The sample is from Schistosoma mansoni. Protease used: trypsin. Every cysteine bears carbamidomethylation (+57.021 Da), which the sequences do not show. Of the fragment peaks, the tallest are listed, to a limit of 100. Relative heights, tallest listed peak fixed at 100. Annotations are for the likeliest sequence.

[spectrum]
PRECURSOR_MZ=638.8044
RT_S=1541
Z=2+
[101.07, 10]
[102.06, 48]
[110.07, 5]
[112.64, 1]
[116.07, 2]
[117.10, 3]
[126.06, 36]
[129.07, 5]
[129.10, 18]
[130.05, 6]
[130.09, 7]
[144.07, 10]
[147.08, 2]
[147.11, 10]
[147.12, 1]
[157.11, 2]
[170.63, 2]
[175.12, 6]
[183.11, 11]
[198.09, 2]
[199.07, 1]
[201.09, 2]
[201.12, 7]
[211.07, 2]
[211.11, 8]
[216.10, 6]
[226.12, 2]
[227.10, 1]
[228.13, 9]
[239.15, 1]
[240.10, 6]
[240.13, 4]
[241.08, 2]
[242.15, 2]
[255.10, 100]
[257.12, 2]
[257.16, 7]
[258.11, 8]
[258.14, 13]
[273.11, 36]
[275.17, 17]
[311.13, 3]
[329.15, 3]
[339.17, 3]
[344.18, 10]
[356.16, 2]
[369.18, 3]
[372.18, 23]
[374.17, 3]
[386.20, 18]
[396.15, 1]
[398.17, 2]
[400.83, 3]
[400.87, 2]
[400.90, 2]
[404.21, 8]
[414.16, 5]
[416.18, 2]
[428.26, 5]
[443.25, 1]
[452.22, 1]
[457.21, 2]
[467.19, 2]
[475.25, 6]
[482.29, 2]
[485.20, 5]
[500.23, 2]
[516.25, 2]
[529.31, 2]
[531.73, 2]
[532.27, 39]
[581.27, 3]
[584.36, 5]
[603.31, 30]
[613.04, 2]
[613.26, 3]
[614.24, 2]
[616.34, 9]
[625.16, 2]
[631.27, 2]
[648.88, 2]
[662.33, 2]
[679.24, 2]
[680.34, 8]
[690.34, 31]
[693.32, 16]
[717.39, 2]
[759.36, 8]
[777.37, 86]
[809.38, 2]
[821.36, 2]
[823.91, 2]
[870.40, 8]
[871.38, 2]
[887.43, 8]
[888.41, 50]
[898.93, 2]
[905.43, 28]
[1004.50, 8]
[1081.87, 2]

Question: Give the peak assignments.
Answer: 147.11 y1 | 275.17 y2 | 404.21 y3 | 475.25 y4 | 532.27 y5 | 603.31 y6 | 690.34 y7 | 777.37 y8 | 905.43 y9 | 1004.50 y10 | 144.07 b1 | 273.11 b2 | 372.18 b3 | 500.23 b4 | 129.10 y1-18 | 130.09 y1-17 | 257.16 y2-18 | 258.14 y2-17 | 386.20 y3-18 | 759.36 y8-18 | 887.43 y9-18 | 888.41 y9-17 | 255.10 b2-18 | 116.07 a1 | 344.18 a3 | 129.07 internal AG | 198.09 internal QS-18 | 201.09 internal AE | 216.10 internal QS | 228.13 internal VQ | 240.10 internal EQ-18 | 258.11 internal EQ | 311.13 internal AEQ-18 | 329.15 internal AEQ | 374.17 internal QSSA | 101.07 imm(Q) | 102.06 imm(E)

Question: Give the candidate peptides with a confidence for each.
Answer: (ac)-TEVQSSAGAEQK (prob. 99%)

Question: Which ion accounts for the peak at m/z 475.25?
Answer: The peak at m/z 475.25 is y4: the last 4 residues (AEQK), charge 1+.

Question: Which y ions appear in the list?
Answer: y1, y2, y3, y4, y5, y6, y7, y8, y9 and y10.

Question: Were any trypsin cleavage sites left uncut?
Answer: No missed cleavages.